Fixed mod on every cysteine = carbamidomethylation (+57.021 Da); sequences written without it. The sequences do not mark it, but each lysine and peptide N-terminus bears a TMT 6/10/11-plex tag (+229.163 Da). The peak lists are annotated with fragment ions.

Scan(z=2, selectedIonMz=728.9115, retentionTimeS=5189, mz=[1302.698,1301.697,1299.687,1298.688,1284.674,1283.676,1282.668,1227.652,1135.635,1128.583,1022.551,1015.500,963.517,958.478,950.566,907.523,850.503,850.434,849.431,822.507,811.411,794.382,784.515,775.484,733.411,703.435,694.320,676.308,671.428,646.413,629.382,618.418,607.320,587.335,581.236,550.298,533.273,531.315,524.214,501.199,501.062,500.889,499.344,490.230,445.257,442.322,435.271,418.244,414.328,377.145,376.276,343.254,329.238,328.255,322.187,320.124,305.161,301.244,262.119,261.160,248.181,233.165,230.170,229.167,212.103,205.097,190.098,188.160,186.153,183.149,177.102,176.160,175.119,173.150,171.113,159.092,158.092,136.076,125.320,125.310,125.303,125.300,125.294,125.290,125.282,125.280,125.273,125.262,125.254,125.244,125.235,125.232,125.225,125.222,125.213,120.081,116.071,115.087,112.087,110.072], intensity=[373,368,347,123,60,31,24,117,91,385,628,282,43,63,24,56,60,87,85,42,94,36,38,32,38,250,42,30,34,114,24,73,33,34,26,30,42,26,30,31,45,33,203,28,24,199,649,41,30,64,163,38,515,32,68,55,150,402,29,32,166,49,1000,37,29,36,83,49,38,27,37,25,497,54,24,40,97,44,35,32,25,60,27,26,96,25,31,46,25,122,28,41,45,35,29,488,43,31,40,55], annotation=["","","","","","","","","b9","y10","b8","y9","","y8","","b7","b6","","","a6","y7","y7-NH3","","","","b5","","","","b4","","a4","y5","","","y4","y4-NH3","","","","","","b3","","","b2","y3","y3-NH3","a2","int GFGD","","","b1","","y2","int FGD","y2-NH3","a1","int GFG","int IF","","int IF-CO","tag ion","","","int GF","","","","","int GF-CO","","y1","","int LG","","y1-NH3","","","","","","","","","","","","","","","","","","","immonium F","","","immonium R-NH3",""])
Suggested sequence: VLGFGFGDIFR
Confidence: 0.99
Mods: only the fixed ones
Calculated monoisotopic mass: 1455.8077 Da
Precursor mass error: +0.5 ppm
Bonds covered: 10 of 10

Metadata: The origin of the sample is Gadus morhua. The sample: material: liver. The proteins underwent trypsin digestion. MS instrument: Q Exactive | fragmentation: HCD.